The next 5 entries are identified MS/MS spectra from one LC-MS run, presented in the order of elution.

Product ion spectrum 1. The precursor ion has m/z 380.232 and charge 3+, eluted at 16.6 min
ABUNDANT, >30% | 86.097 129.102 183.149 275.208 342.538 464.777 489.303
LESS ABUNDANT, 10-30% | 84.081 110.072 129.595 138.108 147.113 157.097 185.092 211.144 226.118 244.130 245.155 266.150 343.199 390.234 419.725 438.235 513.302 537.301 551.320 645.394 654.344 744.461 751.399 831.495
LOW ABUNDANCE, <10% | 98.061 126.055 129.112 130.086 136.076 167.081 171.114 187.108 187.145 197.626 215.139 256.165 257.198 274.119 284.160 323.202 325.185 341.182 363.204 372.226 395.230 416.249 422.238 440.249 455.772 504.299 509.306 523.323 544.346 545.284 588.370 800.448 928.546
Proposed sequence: LPPSVGVVDKK, 99%
Ions assigned: 86.097 -> immonium L/I | 464.777 -> y9(2+) | 129.102 -> y1-18 | 275.208 -> y2 | 183.149 -> a2 | 342.538 -> y10(3+) | 489.303 -> y4 | 645.394 -> y6 | 84.081 -> immonium K-17 | 211.144 -> b2 | 390.234 -> y3 | 513.302 -> y10(2+) | 185.092 -> internal PS | 831.495 -> y8 | 438.235 -> internal PPSVG | 147.113 -> y1 | 157.097 -> internal VG | 537.301 -> internal PPSVGV | 744.461 -> y7 | 244.130 -> internal DK | 245.155 -> y4(2+) | 138.108 -> y2(2+) | 551.320 -> b6 | 266.150 -> internal PSV-18 | 343.199 -> internal VDK | 129.595 -> y2-17(2+) | 167.081 -> internal PS-18 | 130.086 -> y1-17 | 341.182 -> internal PSVG | 257.198 -> y2-18 | 440.249 -> internal PSVGV | 523.323 -> a6 | 395.230 -> b4 | 323.202 -> y6(2+) | 588.370 -> y5 | 928.546 -> y9 | 504.299 -> y10-18(2+) | 284.160 -> internal PSV | 256.165 -> internal VGV | 372.226 -> y3-18 | 187.108 -> y3-17(2+) | 416.249 -> y8(2+) | 455.772 -> y9-18(2+)

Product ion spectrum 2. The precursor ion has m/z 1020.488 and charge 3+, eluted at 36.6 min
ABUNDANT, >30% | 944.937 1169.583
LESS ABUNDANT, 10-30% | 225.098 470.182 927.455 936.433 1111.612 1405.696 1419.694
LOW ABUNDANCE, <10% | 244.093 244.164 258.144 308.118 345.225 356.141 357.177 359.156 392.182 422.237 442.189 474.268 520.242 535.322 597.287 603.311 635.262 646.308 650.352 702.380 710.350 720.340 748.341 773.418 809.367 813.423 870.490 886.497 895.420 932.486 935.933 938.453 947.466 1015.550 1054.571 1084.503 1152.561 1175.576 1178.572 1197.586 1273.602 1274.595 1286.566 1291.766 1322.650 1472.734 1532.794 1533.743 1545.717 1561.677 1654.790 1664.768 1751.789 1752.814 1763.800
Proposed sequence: (carb)-DRTGVVTDGVKHSMNPFC(cam)EIAVEEAVR, 90%
Ions assigned: 944.937 -> y16(2+) | 1419.694 -> y12 | 936.433 -> y16-17(2+) | 470.182 -> internal HSMN | 935.933 -> y16-18(2+) | 1664.768 -> y14 | 1533.743 -> y13 | 773.418 -> y7 | 1175.576 -> y10 | 1751.789 -> y15 | 886.497 -> y8 | 603.311 -> y5 | 356.141 -> internal HSM | 1322.650 -> y11 | 1015.550 -> y9 | 474.268 -> y4 | 710.350 -> y12(2+) | 702.380 -> y6 | 345.225 -> y3 | 258.144 -> internal TGV

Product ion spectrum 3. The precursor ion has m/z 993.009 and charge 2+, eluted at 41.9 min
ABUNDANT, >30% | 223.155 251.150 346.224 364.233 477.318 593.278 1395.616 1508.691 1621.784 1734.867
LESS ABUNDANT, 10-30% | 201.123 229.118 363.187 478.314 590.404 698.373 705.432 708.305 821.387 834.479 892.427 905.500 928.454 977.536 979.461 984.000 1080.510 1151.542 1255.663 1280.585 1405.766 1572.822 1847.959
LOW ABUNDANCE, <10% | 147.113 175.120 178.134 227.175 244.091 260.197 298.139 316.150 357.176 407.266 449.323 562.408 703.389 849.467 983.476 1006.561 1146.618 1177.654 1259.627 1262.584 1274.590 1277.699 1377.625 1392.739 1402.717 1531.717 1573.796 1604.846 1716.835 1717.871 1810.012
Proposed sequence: HILLLDEATSALDTESEK, 99%
Ions assigned: 223.155 -> a2 | 251.150 -> b2 | 1734.867 -> y16 | 1395.616 -> y13 | 1508.691 -> y14 | 364.233 -> b3 | 477.318 -> b4 | 346.224 -> b3-18 | 1621.784 -> y15 | 593.278 -> y5 | 708.305 -> y6 | 1280.585 -> y12 | 590.404 -> b5 | 1151.542 -> y11 | 1080.510 -> y10 | 979.461 -> y9 | 705.432 -> b6 | 363.187 -> y3 | 892.427 -> y8 | 834.479 -> b7 | 229.118 -> internal LD | 905.500 -> b8 | 821.387 -> y7 | 201.123 -> internal LD-28 | 1847.959 -> y17 | 984.000 -> prec-18(2+) | 147.113 -> y1 | 449.323 -> a4 | 1006.561 -> b9 | 562.408 -> a5 | 227.175 -> internal IL | 1146.618 -> b11-18 | 1262.584 -> y12-18 | 1277.699 -> b12 | 1392.739 -> b13

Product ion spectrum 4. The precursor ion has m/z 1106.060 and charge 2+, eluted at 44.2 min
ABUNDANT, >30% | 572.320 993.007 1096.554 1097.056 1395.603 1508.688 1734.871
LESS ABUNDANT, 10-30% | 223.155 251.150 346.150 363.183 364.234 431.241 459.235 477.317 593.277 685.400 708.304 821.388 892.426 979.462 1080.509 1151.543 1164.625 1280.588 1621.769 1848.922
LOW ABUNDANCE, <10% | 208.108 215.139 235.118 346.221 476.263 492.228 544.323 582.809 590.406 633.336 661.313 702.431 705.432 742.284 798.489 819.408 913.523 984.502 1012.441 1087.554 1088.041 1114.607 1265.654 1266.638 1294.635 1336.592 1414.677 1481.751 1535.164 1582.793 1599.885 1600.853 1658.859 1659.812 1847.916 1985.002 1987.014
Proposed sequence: QPHILLLDEATSALDTESEK via the M+1 peak, 90%
Ions assigned: 1097.056 -> prec-17(2+) | 1096.554 -> prec-18(2+) | 1734.871 -> y16 | 1395.603 -> y13 | 993.007 -> y18(2+) | 572.320 -> b5-17 | 1508.688 -> y14 | 459.235 -> b4-17 | 1621.769 -> y15 | 685.400 -> b6-17 | 593.277 -> y5 | 363.183 -> b3 | 708.304 -> y6 | 251.150 -> internal HI | 1080.509 -> y10 | 1280.588 -> y12 | 223.155 -> internal HI-28 | 346.150 -> b3-17 | 1151.543 -> y11 | 979.462 -> y9 | 821.388 -> y7 | 1848.922 -> b17 M+1 | 477.317 -> internal HILL | 892.426 -> y8 | 364.234 -> internal HIL | 1985.002 -> y18 | 913.523 -> b8-17 | 208.108 -> b2-18 | 492.228 -> y4 | 798.489 -> b7-17 | 1847.916 -> b17 | 702.431 -> b6 | 476.263 -> b4 | 235.118 -> internal PH | 984.502 -> y18-17(2+)

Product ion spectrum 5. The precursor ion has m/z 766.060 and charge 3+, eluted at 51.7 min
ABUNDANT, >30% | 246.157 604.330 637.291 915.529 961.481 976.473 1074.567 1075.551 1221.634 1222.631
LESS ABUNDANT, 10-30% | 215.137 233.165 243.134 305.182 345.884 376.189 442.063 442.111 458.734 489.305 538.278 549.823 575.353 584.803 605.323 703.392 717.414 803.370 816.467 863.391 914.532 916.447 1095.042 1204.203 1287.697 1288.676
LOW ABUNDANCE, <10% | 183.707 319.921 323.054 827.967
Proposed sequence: (ac)-VAEEHAPSIVFIDEIDAIGTK, 90%
Ions assigned: 961.481 -> y9 | 1075.551 -> b10 | 976.473 -> b9 | 1222.631 -> y11 M+1 | 1074.567 -> y10 | 1221.634 -> y11 | 604.330 -> y6 | 305.182 -> y3 | 717.414 -> y7 | 489.305 -> y5 | 538.278 -> b10(2+) | 863.391 -> b8 | 243.134 -> internal EI | 215.137 -> internal EI-28 | 376.189 -> internal FID

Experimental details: The sample originates from Homo sapiens. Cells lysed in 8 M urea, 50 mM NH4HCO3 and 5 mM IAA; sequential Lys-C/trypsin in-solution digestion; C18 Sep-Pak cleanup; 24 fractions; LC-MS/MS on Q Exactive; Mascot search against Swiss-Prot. Experimental condition: run type: fraction series; strain: Hep3B; material: cells; health: hepatocellular carcinoma; method: Q Exactive, data-dependent LC-MS/MS; fraction: fraction 4. Fragmentation method: HCD.